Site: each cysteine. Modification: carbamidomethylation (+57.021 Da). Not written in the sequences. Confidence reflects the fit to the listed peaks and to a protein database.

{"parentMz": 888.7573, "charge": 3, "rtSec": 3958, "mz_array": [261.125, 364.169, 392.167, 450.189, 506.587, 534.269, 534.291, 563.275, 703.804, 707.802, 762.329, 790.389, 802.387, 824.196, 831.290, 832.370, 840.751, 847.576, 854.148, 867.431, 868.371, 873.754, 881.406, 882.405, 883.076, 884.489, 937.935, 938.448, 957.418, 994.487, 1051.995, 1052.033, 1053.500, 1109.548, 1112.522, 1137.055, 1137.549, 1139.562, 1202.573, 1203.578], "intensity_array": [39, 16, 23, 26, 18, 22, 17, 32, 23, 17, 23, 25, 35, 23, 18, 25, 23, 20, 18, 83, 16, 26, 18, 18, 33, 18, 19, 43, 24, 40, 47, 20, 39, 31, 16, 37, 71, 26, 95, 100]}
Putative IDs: {"M[+15.9949]LMGLDLLVFAHDHVGHGQSEGER": 0.90}
Calculated mass: 2663.2584 Da; Error: -3.1 ppm; Intensity explained: 38%; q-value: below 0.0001; Protein: Monoglyceride lipase (MGLL, Q99685); Protein positions: 64-87; Neutral mass: 2663.250 Da; Stretches of unproven order: M1-L2, G4-L5, V9-H17, G18-R24
Fragment matches: 261.125 [b2] | 364.169 [a3] | 392.167 [b3] | 762.329 [y7] | 790.389 [b7] | 881.406 [y16++] | 883.076 [precursor-NH3+++] | 937.935 [y17++] | 994.487 [y18++] | 1051.995 [y19++] | 1137.055 [y21++] | 1137.549 [y21++ M+1] | 1202.573 [y22++]

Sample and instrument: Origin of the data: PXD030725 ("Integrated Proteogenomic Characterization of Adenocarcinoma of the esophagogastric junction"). Source organism: Homo sapiens. Sample conditions: material: esophagogastric junction tissue. The proteins were cleaved with trypsin. For these measurements the instrument was autoflex.